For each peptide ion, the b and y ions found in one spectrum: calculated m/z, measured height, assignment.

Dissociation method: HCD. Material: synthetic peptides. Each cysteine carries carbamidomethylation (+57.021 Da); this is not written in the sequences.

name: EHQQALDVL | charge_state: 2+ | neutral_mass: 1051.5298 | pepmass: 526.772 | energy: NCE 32
Mass,Abund,ion
132.102,47,y1
231.170,20,y2
262.117,2,b4(2+)
267.109,16,b2
297.635,6,b5(2+)
354.177,4,b6(2+)
395.167,27,b3
411.691,6,b7(2+)
523.226,28,b4
594.263,51,b5
707.347,21,b6
822.374,100,b7
921.442,15,b8

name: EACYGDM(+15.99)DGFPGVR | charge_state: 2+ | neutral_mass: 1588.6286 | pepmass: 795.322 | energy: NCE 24
Mass,Abund,ion
175.119,9,y1
201.087,2,b2
274.187,2,y2
331.209,6,y3
361.118,24,b3
428.262,100,y4
447.711,1,y8(2+)
505.224,1,y9(2+)
524.181,4,b4
533.735,1,y10(2+)
575.330,6,y5
581.202,1,b5
615.266,12,y11(2+)
632.352,14,y6
695.282,36,y12(2+)
696.229,2,b6
730.800,2,y13(2+)
747.378,11,y7
843.265,1,b7
894.414,10,y8
958.292,1,b8
1009.441,11,y9
1015.313,2,b9
1066.462,47,y10
1162.382,8,b10
1229.526,23,y11
1259.434,1,b11
1316.456,1,b12
1389.556,3,y12
1415.524,1,b13

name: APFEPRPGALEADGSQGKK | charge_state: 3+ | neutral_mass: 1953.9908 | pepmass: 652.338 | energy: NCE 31
Mass,Abund,ion
147.113,11,y1
169.097,22,b2
275.208,3,y2
302.674,4,y6(2+)
316.166,8,b3
332.229,5,y3
395.706,3,y8(2+)
426.722,2,b8(2+)
445.208,13,b4
460.228,3,y9(2+)
518.782,3,b10(2+)
552.288,2,y11(2+)
583.304,8,b11(2+)
604.341,18,y6
618.822,2,b12(2+)
629.325,37,y13(2+)
676.336,2,b13(2+)
704.846,1,b14(2+)
707.376,2,y14(2+)
719.368,11,y7
748.362,2,b15(2+)
755.902,100,y15(2+)
790.405,16,y8
820.424,32,y16(2+)
893.958,81,y17(2+)
904.950,2,b18(2+)
919.448,7,y9
923.473,4,b9
942.484,11,y18(2+)
1257.643,2,y13

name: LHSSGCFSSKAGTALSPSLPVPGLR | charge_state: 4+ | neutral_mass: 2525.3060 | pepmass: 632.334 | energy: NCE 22
Mass,Abund,ion
221.642,3,y4(2+)
251.150,3,b2
319.703,24,y6(2+)
376.245,3,y7(2+)
442.277,17,y4
468.287,31,y9(2+)
511.803,5,y10(2+)
531.256,8,b16(3+)
541.346,2,y5
592.618,3,b18(3+)
638.398,100,y6
662.663,3,b20(3+)
696.322,10,b14(2+)
751.482,2,y7
752.864,22,b15(2+)
796.380,46,b16(2+)
838.515,5,y8
888.423,20,b18(2+)
935.567,8,y9
944.965,12,b19(2+)

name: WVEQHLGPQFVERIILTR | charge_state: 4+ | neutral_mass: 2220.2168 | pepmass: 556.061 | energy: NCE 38
Mass,Abund,ion
175.119,15,y1
276.167,3,y2
286.155,2,b2
386.264,5,y6(2+)
389.251,4,y3
415.198,1,b3
450.785,2,y7(2+)
457.942,1,y11(3+)
500.319,4,y8(2+)
502.335,4,y4
560.330,8,y14(3+)
573.853,11,y9(2+)
615.419,4,y5
637.883,7,y10(2+)
679.053,2,y17(3+)
680.315,1,b5
686.409,25,y11(2+)
714.920,100,y12(2+)
771.462,46,y13(2+)
839.991,16,y14(2+)
904.021,3,y15(2+)
968.542,1,y16(2+)